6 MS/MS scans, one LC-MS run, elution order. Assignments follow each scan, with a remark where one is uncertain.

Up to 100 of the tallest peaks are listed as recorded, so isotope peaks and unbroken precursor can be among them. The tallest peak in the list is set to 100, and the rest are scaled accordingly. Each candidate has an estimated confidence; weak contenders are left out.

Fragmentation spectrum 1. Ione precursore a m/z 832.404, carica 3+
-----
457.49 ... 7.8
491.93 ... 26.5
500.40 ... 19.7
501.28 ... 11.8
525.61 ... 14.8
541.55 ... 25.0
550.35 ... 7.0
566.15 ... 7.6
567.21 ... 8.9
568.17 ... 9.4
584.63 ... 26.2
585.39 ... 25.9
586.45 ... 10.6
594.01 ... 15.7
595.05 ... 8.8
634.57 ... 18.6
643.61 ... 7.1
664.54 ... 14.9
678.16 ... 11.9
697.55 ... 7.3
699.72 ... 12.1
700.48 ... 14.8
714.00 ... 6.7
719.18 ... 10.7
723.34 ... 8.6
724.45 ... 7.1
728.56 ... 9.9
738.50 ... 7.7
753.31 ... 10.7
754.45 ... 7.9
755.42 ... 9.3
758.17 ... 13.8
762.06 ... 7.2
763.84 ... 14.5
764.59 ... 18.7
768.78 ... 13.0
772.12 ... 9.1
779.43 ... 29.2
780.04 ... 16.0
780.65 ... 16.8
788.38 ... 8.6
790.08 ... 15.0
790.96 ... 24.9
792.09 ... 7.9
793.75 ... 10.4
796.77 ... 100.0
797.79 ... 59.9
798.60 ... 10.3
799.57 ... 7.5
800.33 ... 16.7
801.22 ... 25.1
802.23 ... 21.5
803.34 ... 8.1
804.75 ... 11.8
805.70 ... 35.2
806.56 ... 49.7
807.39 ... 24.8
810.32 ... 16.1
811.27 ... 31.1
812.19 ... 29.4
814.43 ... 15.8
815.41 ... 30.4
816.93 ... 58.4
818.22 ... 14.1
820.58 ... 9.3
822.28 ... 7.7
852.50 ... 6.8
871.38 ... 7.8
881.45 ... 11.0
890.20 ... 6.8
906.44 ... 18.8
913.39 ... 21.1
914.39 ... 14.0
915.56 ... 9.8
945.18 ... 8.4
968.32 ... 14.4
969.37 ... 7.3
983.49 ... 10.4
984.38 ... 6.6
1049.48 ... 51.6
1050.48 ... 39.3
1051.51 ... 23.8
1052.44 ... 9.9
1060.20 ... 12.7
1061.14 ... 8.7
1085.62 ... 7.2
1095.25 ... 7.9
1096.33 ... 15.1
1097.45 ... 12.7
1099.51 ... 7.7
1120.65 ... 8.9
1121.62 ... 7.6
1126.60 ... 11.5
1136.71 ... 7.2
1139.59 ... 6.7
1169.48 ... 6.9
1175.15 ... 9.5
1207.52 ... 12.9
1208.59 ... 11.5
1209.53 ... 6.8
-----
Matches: {"LSELDDRADALQAGASQFETSAAK at M+1": "60%", "LSELDDRADALQ[+0.9840]AGASQFETSAAK": "10%", "LSELDDRADALQAGASQ[+0.9840]FETSAAK": "5%"}
Explained peaks (top candidate): 584.63 y12++, 664.54 b12++, 728.56 b14++, 753.31 y7, 763.84 b15++, 871.38 b17++, 881.45 y8, 945.18 b18++, 968.32 y9, 969.37 y9 isotope, 1060.20 b20++

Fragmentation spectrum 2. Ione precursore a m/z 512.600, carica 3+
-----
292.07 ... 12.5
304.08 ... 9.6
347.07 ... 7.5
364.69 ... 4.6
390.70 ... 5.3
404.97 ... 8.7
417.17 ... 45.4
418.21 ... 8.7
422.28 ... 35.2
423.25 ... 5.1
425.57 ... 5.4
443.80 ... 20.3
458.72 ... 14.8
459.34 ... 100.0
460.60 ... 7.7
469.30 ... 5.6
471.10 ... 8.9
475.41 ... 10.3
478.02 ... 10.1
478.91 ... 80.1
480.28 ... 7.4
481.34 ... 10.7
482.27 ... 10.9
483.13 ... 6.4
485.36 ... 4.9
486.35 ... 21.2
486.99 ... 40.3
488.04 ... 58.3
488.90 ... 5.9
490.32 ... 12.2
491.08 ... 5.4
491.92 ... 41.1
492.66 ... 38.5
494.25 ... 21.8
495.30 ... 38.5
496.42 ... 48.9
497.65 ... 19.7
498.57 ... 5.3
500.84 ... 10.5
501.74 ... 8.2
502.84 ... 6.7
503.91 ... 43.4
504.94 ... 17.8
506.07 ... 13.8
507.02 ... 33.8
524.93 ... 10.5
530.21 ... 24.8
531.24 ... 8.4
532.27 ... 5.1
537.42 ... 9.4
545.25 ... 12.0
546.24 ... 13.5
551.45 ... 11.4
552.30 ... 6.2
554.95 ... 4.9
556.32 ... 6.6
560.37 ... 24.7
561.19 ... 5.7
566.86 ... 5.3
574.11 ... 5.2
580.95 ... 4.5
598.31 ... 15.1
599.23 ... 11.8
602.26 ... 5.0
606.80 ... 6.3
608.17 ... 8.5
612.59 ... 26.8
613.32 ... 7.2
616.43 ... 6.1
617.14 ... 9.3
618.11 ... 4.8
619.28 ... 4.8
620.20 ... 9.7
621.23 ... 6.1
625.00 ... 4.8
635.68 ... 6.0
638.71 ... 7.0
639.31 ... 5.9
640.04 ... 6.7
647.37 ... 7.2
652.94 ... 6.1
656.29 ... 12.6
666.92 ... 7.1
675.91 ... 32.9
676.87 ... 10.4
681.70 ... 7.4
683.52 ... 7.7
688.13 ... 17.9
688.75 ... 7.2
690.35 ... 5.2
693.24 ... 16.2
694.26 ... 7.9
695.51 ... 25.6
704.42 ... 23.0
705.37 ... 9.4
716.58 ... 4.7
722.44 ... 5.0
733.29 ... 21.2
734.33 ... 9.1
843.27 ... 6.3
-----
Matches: {"[+57.0215]-LKENWDYLLER": "75%", "LK[+57.0215]ENWDYLLER": "5%"}
These differ only in where the modification sits.
Explained peaks (top candidate): 304.08 y2, 404.97 y6++, 417.17 y3, 418.21 y3 isotope, 422.28 b6++, 503.91 b7++, 507.02 p-H2O+++, 530.21 y4, 531.24 y4 isotope, 560.37 b8++, 617.14 b9++

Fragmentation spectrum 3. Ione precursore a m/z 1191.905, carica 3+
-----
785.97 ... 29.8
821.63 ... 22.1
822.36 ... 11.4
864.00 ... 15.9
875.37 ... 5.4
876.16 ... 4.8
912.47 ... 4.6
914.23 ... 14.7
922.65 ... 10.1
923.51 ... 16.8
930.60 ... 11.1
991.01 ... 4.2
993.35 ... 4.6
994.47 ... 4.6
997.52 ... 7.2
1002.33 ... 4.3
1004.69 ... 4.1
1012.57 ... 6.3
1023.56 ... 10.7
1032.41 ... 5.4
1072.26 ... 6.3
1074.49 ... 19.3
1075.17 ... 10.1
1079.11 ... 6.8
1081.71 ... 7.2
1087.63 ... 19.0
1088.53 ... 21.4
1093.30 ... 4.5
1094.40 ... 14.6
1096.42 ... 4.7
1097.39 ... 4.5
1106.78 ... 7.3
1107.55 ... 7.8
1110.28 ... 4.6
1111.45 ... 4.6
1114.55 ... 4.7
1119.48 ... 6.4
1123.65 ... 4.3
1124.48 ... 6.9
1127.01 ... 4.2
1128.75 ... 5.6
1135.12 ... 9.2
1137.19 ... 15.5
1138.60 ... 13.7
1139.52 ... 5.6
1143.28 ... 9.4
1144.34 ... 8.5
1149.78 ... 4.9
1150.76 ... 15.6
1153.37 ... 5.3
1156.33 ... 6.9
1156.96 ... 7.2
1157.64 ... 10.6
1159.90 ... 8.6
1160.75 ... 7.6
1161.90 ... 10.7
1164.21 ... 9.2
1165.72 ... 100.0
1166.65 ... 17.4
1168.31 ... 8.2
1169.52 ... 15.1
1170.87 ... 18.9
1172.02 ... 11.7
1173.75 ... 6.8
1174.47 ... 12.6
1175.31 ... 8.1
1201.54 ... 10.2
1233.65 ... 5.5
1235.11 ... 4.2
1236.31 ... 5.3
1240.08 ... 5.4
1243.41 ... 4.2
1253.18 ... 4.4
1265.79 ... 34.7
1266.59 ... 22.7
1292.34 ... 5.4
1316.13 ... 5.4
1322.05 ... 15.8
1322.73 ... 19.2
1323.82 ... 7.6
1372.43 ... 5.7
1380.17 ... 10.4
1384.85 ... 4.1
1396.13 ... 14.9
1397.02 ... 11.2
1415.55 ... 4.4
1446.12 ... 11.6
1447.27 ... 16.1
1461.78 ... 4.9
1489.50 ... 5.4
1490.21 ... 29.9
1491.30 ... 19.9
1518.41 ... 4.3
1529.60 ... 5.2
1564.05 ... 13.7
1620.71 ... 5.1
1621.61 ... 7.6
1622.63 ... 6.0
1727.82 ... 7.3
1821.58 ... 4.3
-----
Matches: {"FGQDFSTFLEAGVEM[+15.9949]AGQAPSQEDRAQVVSNLK at M+1": "85%"}
Modifications: oxidation on M15
Explained peaks: 785.97 y14++, 821.63 y15++, 912.47 b8-H2O, 914.23 y17++, 930.60 b8, 1087.63 y20++, 1094.40 b21++, 1137.19 y21++, 1165.72 y22++, 1201.54 y23++, 1265.79 y24++, 1322.05 y25++, 1396.13 y26++, 1446.12 y27++, 1490.21 y28++

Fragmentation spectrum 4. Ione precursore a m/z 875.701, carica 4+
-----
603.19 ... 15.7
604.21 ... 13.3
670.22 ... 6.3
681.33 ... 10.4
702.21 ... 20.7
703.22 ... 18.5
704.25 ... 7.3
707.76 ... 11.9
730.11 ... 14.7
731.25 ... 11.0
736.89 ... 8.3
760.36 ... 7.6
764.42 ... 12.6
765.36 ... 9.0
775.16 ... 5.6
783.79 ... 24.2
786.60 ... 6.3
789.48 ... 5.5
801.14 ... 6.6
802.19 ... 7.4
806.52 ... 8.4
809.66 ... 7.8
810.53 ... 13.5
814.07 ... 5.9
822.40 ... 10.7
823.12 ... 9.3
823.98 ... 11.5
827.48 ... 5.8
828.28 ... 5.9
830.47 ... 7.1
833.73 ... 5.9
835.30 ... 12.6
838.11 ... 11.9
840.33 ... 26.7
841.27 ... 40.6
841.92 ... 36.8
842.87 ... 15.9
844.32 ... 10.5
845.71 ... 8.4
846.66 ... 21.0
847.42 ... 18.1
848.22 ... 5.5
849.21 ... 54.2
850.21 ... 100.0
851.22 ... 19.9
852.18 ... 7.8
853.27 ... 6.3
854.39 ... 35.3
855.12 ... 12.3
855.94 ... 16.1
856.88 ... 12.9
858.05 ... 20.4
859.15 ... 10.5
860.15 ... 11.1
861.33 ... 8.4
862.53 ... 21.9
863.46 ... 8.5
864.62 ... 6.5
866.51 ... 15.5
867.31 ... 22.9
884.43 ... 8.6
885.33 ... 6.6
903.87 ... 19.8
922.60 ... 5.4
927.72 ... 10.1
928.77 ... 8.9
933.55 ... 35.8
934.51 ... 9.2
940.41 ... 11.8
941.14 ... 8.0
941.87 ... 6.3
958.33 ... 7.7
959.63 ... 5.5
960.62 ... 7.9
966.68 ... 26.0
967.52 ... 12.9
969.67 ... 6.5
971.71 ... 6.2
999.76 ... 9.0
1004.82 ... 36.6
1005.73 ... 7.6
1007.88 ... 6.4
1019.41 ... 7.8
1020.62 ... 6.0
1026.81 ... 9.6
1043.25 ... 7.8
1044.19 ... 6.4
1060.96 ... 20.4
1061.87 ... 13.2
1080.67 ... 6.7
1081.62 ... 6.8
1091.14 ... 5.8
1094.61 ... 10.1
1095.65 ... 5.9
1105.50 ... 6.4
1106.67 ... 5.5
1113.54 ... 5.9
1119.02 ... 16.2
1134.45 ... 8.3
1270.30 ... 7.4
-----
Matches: {"SFQHLLQTLNRPDSELQLSTGN[+0.9840]GLFVNNDLK": "45%", "SFQHLLQTLNRPDSELQLSTGNGLFVNN[+0.9840]DLK": "15%", "SFQHLLQTLNRPDSELQLSTGNGLFVN[+0.9840]NDLK": "10%", "SFQHLLQTLN[+0.9840]RPDSELQLSTGNGLFVNNDLK": "10%"}
These differ only in where the modification sits.
Explained peaks (top candidate): 603.19 y5, 702.21 y6, 849.21 y7, 854.39 b7, 867.31 y16++, 933.55 b25+++, 940.41 b16++, 1004.82 b17++ or b27+++, 1019.41 y9, 1060.96 b18++, 1081.62 y20++, 1134.45 y10

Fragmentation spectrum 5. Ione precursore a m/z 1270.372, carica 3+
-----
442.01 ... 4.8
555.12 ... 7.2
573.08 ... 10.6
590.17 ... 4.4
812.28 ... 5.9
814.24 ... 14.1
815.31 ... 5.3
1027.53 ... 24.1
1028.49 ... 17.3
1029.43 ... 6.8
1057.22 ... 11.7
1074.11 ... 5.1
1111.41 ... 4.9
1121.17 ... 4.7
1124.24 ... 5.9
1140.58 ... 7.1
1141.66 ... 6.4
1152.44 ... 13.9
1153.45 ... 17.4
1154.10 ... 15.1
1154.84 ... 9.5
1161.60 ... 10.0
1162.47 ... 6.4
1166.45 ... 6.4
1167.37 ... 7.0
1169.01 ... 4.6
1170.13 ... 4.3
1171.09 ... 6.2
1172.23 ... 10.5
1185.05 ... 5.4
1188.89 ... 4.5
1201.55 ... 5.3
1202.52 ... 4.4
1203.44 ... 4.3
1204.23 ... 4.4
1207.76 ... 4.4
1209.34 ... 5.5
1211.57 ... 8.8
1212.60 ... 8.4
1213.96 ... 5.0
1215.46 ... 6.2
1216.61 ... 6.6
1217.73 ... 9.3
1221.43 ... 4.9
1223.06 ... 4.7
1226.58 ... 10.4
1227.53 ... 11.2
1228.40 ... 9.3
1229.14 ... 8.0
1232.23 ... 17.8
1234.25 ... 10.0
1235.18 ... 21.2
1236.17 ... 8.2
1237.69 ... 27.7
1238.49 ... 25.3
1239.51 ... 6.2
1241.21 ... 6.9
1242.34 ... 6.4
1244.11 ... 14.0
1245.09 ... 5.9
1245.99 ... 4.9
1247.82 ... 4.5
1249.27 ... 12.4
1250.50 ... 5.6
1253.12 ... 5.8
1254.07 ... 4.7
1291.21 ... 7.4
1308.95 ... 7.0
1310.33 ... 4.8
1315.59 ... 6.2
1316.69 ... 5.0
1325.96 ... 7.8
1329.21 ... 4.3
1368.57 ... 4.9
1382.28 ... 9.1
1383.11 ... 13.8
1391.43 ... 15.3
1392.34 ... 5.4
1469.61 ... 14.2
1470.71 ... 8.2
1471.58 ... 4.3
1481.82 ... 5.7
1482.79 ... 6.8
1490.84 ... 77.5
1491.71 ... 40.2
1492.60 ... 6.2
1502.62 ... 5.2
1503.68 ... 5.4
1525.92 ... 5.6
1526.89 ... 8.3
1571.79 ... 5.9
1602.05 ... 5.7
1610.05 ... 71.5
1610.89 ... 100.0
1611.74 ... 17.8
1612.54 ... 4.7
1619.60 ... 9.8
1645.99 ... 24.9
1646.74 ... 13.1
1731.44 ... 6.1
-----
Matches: {"NSFGLAPAAPLQVHVPLSPN[+0.9840]QTVEISLPLNTVGSVLK": "20%", "NSFGLAPAAPLQVHVPLSPNQTVEISLPLNTVGSVLK at M+1": "20%", "NSFGLAPAAPLQVHVPLSPNQTVEISLPLN[+0.9840]TVGSVLK": "15%", "NSFGLAPAAPLQVHVPLSPNQ[+0.9840]TVEISLPLNTVGSVLK": "10%"}
Explained peaks (top candidate): 573.08 b6-NH3, 590.17 b6, 812.28 b9-NH3, 1027.53 y10, 1028.49 y10 isotope, 1121.17 b22++, 1140.58 y11, 1141.66 y11 isotope, 1154.10 y22++, 1161.60 b23-H2O++, 1167.37 b12, 1227.53 y12, 1228.40 y12 isotope, 1232.23 y36+++, 1235.18 b24++, 1383.11 b27-NH3++ or b27-H2O++, 1391.43 b27++, 1469.61 y14, 1470.71 y14 isotope, 1490.84 y28++, 1502.62 b15, 1503.68 b15 isotope, 1610.89 y31++, 1645.99 y32++

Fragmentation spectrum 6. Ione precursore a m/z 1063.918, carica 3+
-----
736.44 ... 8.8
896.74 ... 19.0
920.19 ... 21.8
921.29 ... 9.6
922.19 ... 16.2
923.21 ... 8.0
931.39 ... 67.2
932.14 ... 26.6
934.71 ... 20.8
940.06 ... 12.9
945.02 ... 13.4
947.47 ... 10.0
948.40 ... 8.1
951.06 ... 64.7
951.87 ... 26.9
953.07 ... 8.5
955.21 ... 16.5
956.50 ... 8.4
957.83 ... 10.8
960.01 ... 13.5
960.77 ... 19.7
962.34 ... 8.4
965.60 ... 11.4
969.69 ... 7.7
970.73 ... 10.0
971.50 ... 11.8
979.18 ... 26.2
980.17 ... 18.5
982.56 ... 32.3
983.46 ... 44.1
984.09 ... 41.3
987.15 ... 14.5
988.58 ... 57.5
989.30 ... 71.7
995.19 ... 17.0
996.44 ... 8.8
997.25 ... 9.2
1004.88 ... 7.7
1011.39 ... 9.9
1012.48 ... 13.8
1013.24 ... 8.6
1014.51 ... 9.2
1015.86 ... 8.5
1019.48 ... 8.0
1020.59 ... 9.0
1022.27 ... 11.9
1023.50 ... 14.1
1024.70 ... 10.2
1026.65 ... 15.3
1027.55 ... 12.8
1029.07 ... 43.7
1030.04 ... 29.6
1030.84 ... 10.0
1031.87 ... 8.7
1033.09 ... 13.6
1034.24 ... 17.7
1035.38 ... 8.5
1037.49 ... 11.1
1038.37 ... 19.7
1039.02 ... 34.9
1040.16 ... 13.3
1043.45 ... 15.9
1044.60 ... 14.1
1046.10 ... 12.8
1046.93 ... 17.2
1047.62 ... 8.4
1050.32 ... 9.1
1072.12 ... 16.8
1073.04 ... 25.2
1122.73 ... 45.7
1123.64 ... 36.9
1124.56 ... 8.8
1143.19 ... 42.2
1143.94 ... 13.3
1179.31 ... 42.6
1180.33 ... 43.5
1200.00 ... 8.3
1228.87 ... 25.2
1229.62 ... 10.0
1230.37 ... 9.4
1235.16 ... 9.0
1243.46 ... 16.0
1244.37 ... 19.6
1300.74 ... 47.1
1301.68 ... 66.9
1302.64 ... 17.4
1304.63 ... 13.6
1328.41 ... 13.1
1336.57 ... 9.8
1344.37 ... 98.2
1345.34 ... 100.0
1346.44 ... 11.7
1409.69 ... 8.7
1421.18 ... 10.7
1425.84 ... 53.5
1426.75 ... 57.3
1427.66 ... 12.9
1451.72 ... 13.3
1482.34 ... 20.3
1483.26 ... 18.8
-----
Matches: {"LLLYSN[+0.9840]QLTSVDSGLLSNLGALTELRLER": "25%", "LLLYSNQ[+0.9840]LTSVDSGLLSNLGALTELRLER": "15%"}
These differ only in where the modification sits.
Explained peaks (top candidate): 951.06 y26+++, 960.77 b18++, 979.18 y18++, 988.58 y27+++, 1029.07 y19++, 1047.62 b9, 1072.12 y20++ or b21-H2O++, 1122.73 y21++, 1179.31 y22++, 1300.74 y24++, 1344.37 y25++, 1425.84 y26++, 1482.34 y27++

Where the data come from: The protein sample was treated with trypsin for digestion. Fragmentation | CID. Fragment m/z values are accurate only to about 0.5.